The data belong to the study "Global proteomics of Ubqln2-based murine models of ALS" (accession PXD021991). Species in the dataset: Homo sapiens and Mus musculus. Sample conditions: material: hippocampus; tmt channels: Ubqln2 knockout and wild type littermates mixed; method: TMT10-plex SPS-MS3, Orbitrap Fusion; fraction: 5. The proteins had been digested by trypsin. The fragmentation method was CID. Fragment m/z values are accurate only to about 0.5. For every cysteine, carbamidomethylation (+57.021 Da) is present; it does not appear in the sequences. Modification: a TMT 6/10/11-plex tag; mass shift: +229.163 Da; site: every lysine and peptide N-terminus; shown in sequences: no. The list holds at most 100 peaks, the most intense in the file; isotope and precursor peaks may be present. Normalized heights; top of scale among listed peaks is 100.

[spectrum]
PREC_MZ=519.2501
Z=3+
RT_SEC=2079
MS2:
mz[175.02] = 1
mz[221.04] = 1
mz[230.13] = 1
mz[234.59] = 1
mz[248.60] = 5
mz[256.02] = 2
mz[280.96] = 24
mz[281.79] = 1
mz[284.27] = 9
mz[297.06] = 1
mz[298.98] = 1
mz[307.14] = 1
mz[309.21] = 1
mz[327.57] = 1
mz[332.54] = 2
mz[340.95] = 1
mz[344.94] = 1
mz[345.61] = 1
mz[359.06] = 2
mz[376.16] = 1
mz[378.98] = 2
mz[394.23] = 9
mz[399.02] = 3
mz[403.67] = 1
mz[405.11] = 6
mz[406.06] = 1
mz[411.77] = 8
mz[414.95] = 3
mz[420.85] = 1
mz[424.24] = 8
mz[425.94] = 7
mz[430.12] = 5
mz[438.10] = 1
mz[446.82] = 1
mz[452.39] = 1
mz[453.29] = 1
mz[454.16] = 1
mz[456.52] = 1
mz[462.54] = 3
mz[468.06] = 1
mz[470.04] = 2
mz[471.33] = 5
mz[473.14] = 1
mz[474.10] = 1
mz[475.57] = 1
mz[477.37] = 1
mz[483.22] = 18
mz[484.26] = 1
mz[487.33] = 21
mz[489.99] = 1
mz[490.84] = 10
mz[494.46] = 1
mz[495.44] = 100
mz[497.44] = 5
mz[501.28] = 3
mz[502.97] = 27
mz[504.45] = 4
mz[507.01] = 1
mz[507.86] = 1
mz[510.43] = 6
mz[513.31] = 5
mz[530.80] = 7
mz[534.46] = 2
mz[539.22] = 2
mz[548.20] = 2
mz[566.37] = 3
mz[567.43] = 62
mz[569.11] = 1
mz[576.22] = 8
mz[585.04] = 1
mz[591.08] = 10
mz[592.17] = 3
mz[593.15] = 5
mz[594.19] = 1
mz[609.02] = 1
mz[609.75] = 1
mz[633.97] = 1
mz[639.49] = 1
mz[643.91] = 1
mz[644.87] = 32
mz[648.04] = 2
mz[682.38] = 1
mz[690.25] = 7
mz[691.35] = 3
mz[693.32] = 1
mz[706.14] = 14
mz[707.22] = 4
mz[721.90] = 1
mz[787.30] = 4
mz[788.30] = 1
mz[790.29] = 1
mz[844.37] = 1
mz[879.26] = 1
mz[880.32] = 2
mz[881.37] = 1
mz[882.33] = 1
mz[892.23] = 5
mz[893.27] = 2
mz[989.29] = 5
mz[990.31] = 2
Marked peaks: {"405.11": "y(3)", "591.08": "y(5)", "706.14": "y(6)", "892.23": "y(7)", "989.29": "y(8)", "495.44": "y(8)^2", "530.80": "y(9)^2", "359.06": "b(1)", "248.60": "b(2)^2", "284.27": "b(3)^2", "332.54": "b(4)^2", "483.22": "b(6)^2", "576.22": "b(8)^2", "539.22": "a(3)", "406.06": "y(3) 13C", "592.17": "y(5) 13C", "707.22": "y(6) 13C", "893.27": "y(7) 13C", "990.31": "y(8) 13C"}
Peptide call: EHAPWDADTER - 99%
Formula: C64[13C]4H99N18[15N]O23
Monoisotopic mass: 1554.7266 Da
Matched intensity: 38%
Cleavages seen: 7 of 10
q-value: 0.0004
Order not fixed by the main ion series: A7-D8, T9-R11